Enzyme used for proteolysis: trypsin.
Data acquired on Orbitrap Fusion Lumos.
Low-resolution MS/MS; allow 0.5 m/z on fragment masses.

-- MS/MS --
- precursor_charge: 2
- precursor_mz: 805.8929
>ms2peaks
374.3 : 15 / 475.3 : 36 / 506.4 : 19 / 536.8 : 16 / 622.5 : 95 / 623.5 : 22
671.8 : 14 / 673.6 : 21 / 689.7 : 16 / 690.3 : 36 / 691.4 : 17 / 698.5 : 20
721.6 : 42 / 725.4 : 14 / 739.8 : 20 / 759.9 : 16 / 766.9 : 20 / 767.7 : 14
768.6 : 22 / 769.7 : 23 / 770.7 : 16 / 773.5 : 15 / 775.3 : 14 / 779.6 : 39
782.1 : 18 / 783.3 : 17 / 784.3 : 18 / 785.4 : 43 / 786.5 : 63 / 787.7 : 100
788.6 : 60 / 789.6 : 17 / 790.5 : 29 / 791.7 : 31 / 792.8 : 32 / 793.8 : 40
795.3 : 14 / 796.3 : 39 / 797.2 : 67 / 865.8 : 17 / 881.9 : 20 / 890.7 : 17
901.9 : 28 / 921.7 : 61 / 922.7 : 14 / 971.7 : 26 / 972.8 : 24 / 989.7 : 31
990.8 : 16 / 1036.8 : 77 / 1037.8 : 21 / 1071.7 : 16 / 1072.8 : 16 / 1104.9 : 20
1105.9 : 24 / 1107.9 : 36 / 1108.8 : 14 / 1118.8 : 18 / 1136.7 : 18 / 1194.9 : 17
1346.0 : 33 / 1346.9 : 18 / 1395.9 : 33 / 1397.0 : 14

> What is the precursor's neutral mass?
That works out to 1609.771 Da: (m/z − 1.00728) × 2.

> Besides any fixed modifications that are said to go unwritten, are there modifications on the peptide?
None.

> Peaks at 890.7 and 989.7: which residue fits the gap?
The spacing of 99.0 matches valine (V), whose residue mass is 99.1.

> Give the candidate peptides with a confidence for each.
SQSNSADISVFTAQR (secure)

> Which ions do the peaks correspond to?
374.3 -> y3 +AQR | 475.3 -> y4 +T | 622.5 -> y5 +F | 721.6 -> y6 +V | 921.7 -> y8 +IS | 1036.8 -> y9 +D | 1107.9 -> y10 +A | 1194.9 -> y11 +S | 1395.9 -> y13 +SN | 698.5 -> y13++ | 690.3 -> b7 | 890.7 -> b9 +IS | 989.7 -> b10 +V | 1136.7 -> b11 +F | 786.5 -> b8-NH3 | 971.7 -> b10-H2O | 1118.8 -> b11-H2O | 797.2 -> prec-H2O++ | 623.5 -> y5 M+1 | 691.4 -> b7 M+1 | 922.7 -> y8 M+1 | 990.8 -> b10 M+1 | 1037.8 -> y9 M+1 | 1108.8 -> y10 M+1 | 1397.0 -> y13 M+1